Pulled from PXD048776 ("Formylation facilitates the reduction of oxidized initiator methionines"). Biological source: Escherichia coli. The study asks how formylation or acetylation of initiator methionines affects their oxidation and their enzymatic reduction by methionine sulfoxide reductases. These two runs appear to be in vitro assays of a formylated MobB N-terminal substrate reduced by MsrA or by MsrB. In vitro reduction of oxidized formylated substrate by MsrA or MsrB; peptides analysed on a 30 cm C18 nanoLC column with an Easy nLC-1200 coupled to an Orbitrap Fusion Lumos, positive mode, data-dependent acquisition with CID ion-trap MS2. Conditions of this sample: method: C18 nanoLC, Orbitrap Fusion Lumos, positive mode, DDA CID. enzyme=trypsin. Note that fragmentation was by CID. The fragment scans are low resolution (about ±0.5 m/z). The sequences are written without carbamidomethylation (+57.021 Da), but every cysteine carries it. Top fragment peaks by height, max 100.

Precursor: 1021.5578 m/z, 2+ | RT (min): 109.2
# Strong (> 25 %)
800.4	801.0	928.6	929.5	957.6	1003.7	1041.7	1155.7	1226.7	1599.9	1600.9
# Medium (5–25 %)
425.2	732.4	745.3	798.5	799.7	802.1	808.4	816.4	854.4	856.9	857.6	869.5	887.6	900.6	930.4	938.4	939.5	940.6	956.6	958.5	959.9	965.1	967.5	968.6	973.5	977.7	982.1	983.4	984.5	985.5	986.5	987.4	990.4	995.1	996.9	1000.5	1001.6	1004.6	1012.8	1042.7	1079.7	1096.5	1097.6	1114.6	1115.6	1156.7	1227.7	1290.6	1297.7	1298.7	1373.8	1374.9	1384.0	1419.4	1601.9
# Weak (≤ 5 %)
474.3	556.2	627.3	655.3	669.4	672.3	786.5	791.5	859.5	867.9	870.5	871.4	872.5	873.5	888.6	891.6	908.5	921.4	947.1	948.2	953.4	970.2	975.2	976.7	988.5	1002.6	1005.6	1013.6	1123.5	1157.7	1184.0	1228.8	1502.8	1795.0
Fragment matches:
ion	m/z
y4	474.3
y6 +EE	732.4
y8 +PV	928.6
y9 +L	1041.7
y10 +N	1155.7
y11 +A	1226.7
y12 +F	1373.8
y13 +E	1502.8
y14 +P	1599.9
y14++	800.4
y16++ +SL	900.6
y17++ +E	965.1
b6	669.4
b7 +F	816.4
b8 +A	887.6
b9 +N	1001.6
b10 +L	1114.6
b16	1795.0
b4-H2O	425.2
b7-H2O	798.5
b8-H2O	869.5
b9-H2O	983.4
b9-NH3	984.5
a8	859.5
a9	973.5
b8 isotope	888.6
y8 isotope	929.5
b9-NH3 isotope	985.5
b9 isotope	1002.6
y9 isotope	1042.7
b10 isotope	1115.6
y10 isotope	1156.7
y11 isotope	1227.7
y12 isotope	1374.9
y14 isotope	1600.9
Proposed sequence: LESLPEFANLPVEELITK (confidence 99%)
Modifications: none; Error: +1.3 ppm; Intensity explained: 51%; Bonds covered: 12 of 17; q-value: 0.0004; Protein match: Superoxide dismutase [Mn] (sodA, P66828); Protein positions: 43-60; Species: Escherichia coli; Observed mass: 2041.101 Da; Peptide ends: one end was not made by the enzyme; Order taken from the database: S3-L4, P11-V12, T17-K18